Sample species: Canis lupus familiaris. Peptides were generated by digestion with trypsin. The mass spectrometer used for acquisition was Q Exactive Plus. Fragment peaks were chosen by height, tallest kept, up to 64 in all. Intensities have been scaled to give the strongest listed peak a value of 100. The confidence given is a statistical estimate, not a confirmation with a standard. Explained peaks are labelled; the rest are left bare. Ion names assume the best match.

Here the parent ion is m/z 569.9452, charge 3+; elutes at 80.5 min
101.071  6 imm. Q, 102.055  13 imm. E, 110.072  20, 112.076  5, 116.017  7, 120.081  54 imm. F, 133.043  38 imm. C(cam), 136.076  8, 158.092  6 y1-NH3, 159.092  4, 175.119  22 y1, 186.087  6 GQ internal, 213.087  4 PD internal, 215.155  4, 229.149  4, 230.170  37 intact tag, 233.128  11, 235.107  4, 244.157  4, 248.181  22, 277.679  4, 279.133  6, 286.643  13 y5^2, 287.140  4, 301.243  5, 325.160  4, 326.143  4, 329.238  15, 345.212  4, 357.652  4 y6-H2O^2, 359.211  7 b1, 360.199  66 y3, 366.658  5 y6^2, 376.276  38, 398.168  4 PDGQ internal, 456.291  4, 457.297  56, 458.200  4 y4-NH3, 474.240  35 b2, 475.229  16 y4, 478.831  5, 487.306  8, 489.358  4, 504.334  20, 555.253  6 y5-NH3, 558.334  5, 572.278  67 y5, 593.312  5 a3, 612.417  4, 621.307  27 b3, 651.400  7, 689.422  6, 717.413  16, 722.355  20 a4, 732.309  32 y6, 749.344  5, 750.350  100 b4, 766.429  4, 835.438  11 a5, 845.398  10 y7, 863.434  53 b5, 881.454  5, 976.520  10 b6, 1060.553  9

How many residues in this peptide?
Peptide length = 12 residues.

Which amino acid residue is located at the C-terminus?
Arginine, written R.

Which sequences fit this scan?
#1 [+229.1629]-EDFELLC[+57.0215]PDGQR (near certain, 99%)

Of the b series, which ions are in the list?
b1, b2, b3, b4, b5 and b6.

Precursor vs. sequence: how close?
The error is +0.1 ppm relative to the theoretical m/z of 569.9452.

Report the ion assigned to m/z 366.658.
The signal at m/z 366.658 is annotated y6^2: the last 6 residues (CPDGQR), charge 2+.